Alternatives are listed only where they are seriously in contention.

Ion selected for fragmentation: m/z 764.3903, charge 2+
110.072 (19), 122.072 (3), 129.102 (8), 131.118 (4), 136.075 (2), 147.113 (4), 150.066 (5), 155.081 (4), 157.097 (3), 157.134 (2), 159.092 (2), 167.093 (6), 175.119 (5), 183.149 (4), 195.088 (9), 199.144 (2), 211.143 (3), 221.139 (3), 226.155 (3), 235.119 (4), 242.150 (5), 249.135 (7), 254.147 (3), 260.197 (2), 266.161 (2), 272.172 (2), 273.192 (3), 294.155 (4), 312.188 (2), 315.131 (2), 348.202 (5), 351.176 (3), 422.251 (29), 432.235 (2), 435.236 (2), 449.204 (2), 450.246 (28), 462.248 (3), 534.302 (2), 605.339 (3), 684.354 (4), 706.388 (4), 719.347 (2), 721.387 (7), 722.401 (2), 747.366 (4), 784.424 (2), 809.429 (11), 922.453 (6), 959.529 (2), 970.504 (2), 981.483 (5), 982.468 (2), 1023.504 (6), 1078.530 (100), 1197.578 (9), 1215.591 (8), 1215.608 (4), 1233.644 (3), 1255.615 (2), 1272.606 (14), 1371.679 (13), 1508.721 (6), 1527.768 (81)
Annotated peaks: 175.119 is y1+, 462.248 is y3+, 809.429 is y6+, 981.483 is y8+, 1078.530 is y9+, 1215.591 is y10+, 1272.606 is y11+, 1371.679 is y12+, 157.097 is b2+, 450.246 is b5+, 719.347 is b8+, 1197.578 is y10-H2O+, 432.235 is b5-H2O+, 351.176 is b8-H2O++, 129.102 is a2+, 422.251 is a5+, 1527.768 is parent+, 155.081 is internal PG, 167.093 is internal GH-CO, 195.088 is internal GH, 199.144 is internal VV, 235.119 is internal HP, 294.155 is internal VGH, 110.072 is imm(H), 159.092 is imm(W)
Best candidate: GVVGHPGDFTVWTR, near certain
Elemental formula: C70H102N20O19
Calculated monoisotopic mass: 1526.7630 Da
Error: +2.0 ppm
Species: Nematostella vectensis
Precursor neutral mass: 1526.766 Da
Residues whose order the peaks leave open: G1-V2, G7-D8, F9-V11, W12-T13

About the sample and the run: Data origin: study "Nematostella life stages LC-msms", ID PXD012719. organism=Nematostella vectensis. Digestion of the proteins employed trypsin. Analysis was carried out on Q Exactive. Charge deconvolution was applied to those fragments whose charge was readable.